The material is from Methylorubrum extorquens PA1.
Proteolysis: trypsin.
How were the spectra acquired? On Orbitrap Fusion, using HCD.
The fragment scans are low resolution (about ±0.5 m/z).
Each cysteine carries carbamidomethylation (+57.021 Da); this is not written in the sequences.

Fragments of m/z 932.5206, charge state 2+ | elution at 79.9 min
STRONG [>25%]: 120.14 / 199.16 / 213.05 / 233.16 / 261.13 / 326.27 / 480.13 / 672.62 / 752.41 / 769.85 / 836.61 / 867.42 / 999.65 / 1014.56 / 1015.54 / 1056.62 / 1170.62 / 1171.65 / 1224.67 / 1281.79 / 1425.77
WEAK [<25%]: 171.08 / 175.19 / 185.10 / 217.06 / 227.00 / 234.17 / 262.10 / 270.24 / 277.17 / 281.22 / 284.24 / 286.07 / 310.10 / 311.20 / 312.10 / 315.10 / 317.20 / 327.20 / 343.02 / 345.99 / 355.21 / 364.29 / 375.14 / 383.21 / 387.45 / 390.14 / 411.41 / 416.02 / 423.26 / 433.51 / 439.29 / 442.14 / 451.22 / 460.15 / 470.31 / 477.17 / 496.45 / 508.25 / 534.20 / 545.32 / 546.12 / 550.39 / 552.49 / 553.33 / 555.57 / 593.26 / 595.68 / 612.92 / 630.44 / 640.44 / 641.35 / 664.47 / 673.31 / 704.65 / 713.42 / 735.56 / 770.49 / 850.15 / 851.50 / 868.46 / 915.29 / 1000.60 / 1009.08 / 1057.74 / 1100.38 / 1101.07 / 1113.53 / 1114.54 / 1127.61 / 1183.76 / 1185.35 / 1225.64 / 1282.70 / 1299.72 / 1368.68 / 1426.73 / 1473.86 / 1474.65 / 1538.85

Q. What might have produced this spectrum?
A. LVIIGSGPAGYTAAIYAAR - 0.99

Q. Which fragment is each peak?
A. 175.19: y1, 317.20: y3, 480.13: y4, 593.26: y5, 664.47: y6, 735.56: y7, 836.61: y8, 999.65: y9, 1056.62: y10, 1127.61: y11, 1224.67: y12, 612.92: y12++, 1281.79: y13, 641.35: y13++, 1368.68: y14, 1425.77: y15, 713.42: y15++, 1538.85: y16, 769.85: y16++, 213.05: b2, 326.27: b3, 439.29: b4, 496.45: b5, 640.44: b7, 1183.76: b13-NH3, 185.10: a2, 411.41: a4, 555.57: a6 or y11-H2O++, 1000.60: y9 iso1, 1057.74: y10 iso1, 1225.64: y12 iso1, 1282.70: y13 iso1, 1426.73: y15 iso1

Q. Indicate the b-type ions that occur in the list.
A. b2, b3, b4, b5 and b7.